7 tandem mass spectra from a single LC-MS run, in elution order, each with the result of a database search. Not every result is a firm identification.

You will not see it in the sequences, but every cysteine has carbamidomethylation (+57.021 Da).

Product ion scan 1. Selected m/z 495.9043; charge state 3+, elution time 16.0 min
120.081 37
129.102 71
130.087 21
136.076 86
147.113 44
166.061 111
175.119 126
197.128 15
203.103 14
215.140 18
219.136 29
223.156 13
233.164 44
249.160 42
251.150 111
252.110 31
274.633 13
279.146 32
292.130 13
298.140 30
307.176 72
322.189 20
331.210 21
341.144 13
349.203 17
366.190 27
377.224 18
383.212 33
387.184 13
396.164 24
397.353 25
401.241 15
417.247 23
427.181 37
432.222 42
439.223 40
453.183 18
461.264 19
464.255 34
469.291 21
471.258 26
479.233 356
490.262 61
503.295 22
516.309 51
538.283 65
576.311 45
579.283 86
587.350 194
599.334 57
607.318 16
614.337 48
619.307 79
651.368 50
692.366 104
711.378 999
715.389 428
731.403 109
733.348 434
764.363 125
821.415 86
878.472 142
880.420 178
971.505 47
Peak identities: 147.113 y1 +K, 377.224 y3 +MV, 464.255 y4 +S, 579.283 y5 +D, 692.366 y6 +I, 821.415 y7 +E, 252.110 b2 +HN, 396.164 b4 +SG, 129.102 y1-H2O, 130.087 y1-NH3
Leading candidate: HNSGTPAEIDSMVK
Confidence in the match: highly likely

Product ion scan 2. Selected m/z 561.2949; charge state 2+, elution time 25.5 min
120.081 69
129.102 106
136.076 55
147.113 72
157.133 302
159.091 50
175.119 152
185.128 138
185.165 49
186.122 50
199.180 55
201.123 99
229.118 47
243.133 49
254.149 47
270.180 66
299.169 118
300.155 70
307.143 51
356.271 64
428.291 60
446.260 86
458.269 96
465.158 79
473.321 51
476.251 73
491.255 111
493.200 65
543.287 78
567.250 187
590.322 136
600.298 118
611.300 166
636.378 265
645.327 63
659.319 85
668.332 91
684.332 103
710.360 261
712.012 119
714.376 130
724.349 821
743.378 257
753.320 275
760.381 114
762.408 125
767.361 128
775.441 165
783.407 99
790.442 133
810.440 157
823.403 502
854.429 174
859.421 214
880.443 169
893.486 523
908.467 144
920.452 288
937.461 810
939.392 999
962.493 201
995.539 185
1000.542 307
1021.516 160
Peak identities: 147.113 y1 +K, 446.260 y4 +DAI, 724.349 y6 +YD, 937.461 y8 +NV, 185.128 b2 +AL, 299.169 b3 +N, 129.102 y1-H2O, 543.287 b5-H2O, 157.133 a2, 300.155 int. DAI, 465.158 int. YDDA, 136.076 imm Y
Leading candidate: ALNVYDDAIK
Confidence in the match: almost certain

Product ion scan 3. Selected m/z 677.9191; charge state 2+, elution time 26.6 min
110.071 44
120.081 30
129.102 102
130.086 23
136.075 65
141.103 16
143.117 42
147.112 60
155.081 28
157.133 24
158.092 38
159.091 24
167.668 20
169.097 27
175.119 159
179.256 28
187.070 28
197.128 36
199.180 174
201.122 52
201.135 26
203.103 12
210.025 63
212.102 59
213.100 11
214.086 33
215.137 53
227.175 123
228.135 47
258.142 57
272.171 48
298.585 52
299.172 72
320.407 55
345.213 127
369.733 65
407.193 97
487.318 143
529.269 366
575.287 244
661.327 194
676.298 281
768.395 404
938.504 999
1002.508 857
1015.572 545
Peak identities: 147.112 y1 +K, 345.213 y3 +TP, 1015.572 y9, 227.175 b2 +LL, 129.102 y1-H2O, 130.086 y1-NH3, 199.180 a2
Leading candidate: LLINKTDLVTPK
Confidence in the match: highly likely

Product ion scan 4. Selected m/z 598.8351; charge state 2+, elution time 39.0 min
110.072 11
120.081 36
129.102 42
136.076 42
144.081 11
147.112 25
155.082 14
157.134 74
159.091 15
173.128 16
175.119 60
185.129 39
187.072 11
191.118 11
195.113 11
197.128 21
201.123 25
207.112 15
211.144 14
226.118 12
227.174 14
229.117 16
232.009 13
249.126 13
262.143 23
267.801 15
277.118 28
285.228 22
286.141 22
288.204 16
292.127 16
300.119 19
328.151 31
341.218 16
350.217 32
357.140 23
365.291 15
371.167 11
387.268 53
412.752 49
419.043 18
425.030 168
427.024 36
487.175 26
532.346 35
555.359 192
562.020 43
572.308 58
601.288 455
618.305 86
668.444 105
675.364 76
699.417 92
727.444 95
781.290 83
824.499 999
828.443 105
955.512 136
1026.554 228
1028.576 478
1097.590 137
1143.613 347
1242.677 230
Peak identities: 175.119 y1 +R, 288.204 y2 +L, 555.359 y5 +GPL, 668.444 y6 +L, 1026.554 y9 +DDQ, 1097.590 y10 +A, 286.141 b3 +VAD
Leading candidate: VADDQLGPLLR
Confidence in the match: highly likely

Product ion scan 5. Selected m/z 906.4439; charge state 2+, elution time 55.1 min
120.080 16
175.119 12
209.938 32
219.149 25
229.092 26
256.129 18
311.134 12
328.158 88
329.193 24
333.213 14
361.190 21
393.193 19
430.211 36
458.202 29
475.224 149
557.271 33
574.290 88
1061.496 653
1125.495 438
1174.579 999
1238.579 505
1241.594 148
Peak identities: 175.119 y1 +R, 393.193 y3 +M(ox)A, 1125.495 y10, 1238.579 y11 +I, 361.190 b3 +FVN, 475.224 b4 +N, 574.290 b5 +V, 329.193 y3-CH4SO, 1061.496 y10-CH4SO, 1174.579 y11-CH4SO, 458.202 b4-NH3, 557.271 b5-NH3, 219.149 a2, 328.158 int. VNN, 120.080 imm F
Leading candidate: FVNNVIGGENFIDM(ox)AR
Confidence in the match: highly likely

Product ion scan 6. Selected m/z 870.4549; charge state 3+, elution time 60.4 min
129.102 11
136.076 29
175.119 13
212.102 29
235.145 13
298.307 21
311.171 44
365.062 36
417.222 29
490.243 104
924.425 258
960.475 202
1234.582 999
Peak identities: 175.119 y1 +R, 490.243 y4 +MPS, 924.425 y8, 1234.582 y11 +PNV, 212.102 int. PN, 311.171 int. PNV, 136.076 imm Y
Leading candidate: KVYLASASPPVVYPNVYGVDMPSR
Confidence in the match: about even

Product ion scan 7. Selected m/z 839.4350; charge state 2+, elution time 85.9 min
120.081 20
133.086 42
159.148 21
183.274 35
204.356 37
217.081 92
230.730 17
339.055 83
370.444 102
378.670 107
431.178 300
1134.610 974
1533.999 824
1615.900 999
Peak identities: 1134.610 y10, 217.081 b2 +DT, 431.178 b4 +VD
Leading candidate: DTVDIPIVEIASDYK
Confidence in the match: about even

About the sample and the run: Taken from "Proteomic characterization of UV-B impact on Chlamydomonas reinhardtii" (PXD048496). Organism of origin: Chlamydomonas reinhardtii. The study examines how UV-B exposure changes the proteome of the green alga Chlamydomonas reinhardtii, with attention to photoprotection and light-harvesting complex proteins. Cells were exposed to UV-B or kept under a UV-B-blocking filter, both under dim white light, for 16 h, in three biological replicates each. Conditions of this sample: material: cells, membrane-enriched pellet; treatment: control (UV-B blocked); time: 16 h; medium: High Salt Medium. The proteins were cleaved with trypsin. Note that the instrument was Q Exactive HF.